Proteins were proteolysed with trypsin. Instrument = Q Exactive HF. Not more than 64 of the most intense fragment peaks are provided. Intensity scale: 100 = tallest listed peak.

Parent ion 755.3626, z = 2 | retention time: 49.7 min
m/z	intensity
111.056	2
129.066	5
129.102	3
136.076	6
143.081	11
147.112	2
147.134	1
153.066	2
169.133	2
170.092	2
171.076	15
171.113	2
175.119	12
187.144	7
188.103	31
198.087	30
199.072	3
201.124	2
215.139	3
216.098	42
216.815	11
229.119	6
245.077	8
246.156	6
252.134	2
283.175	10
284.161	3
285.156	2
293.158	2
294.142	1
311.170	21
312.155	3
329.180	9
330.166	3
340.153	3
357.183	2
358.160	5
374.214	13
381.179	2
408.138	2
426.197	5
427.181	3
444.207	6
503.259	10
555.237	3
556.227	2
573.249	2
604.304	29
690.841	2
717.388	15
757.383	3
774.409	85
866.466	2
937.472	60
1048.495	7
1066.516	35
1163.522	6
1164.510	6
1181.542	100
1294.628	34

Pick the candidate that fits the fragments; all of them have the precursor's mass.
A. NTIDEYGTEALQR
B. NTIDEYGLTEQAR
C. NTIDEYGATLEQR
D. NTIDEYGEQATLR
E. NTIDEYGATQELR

Option B. Count the b and y ions that match: 11 for A, 15 for B, 11 for C, 11 for D and 11 for E.

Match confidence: 99%
Fragment annotation: 136.076 [imm. Y] | 171.113 [int GL] | 175.119 [y1] | 187.144 [int TI-CO] | 188.103 [a2] | 198.087 [b2-H2O] | 199.072 [b2-NH3] | 201.124 [int ID-CO] | 215.139 [int TI] | 216.098 [b2] | 229.119 [int ID] | 245.077 [int DE] | 246.156 [y2] | 311.170 [b3-H2O] | 312.155 [b3-NH3] | 329.180 [b3] | 330.166 [int TID] | 358.160 [int IDE] | 374.214 [y3] | 408.138 [int DEY] | 426.197 [b4-H2O] | 427.181 [b4-NH3] | 444.207 [b4] | 503.259 [y4] | 555.237 [b5-H2O] | 556.227 [b5-NH3] | 573.249 [b5] | 604.304 [y5] | 717.388 [y6] | 757.383 [y7-NH3] | 774.409 [y7] | 937.472 [y8] | 1048.495 [y9-H2O] | 1066.516 [y9] | 1163.522 [y10-H2O] | 1164.510 [y10-NH3] | 1181.542 [y10] | 1294.628 [y11]